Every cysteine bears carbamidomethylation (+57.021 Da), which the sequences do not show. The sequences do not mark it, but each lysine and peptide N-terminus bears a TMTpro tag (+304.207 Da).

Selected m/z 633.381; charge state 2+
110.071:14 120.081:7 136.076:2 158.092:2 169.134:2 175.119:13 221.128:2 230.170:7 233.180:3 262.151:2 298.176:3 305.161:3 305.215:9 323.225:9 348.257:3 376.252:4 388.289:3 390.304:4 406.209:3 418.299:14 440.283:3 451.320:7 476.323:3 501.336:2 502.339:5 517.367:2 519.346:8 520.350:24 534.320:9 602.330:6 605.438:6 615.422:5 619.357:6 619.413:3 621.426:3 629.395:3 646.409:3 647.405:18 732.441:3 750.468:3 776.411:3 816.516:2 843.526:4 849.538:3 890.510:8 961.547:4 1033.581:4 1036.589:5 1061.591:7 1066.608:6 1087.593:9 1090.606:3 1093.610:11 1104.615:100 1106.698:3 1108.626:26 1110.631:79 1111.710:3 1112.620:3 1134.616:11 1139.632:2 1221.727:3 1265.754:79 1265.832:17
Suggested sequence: AGTLPVTFR
Est. probability: 80%
Lower-ranked matches: none
Assignments:
110.071 14 n/a
120.081 7 imm(F)
136.076 2 n/a
158.092 2 y1-NH3
169.134 2 n/a
175.119 13 y1
221.128 2 n/a
230.170 7 n/a
233.180 3 n/a
262.151 2 n/a
298.176 3 n/a
305.161 3 y2-NH3
305.215 9 cleaved tag
323.225 9 n/a
348.257 3 a1
376.252 4 b1
388.289 3 n/a
390.304 4 n/a
406.209 3 y3-NH3
418.299 14 n/a
440.283 3 n/a
451.320 7 n/a
476.323 3 n/a
501.336 2 n/a
502.339 5 n/a
517.367 2 n/a
519.346 8 n/a
520.350 24 n/a
534.320 9 b3
602.330 6 y5-NH3
605.438 6 n/a
615.422 5 n/a
619.357 6 y5
619.413 3 a4
621.426 3 n/a
629.395 3 b4-H2O
646.409 3 n/a
647.405 18 b4
732.441 3 y6
750.468 3 n/a
776.411 3 n/a
816.516 2 n/a
843.526 4 b6
849.538 3 n/a
890.510 8 y8
961.547 4 n/a
1033.581 4 n/a
1036.589 5 n/a
1061.591 7 n/a
1066.608 6 n/a
1087.593 9 n/a
1090.606 3 n/a
1093.610 11 n/a
1104.615 100 n/a
1106.698 3 n/a
1108.626 26 n/a
1110.631 79 n/a
1111.710 3 n/a
1112.620 3 n/a
1134.616 11 n/a
1139.632 2 n/a
1221.727 3 n/a
1265.754 79 p
1265.832 17 n/a

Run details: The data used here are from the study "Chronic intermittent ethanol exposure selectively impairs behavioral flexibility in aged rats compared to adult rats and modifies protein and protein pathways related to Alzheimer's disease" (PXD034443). The sample is from Rattus norvegicus. Conditions of this sample: material: hippocampus; time: young adult (8 weeks old at start); tmt mix: ethanol gavage and water gavage rats; fraction: 11. Protein digestion was performed with trypsin. Analysis was carried out on Q Exactive HF.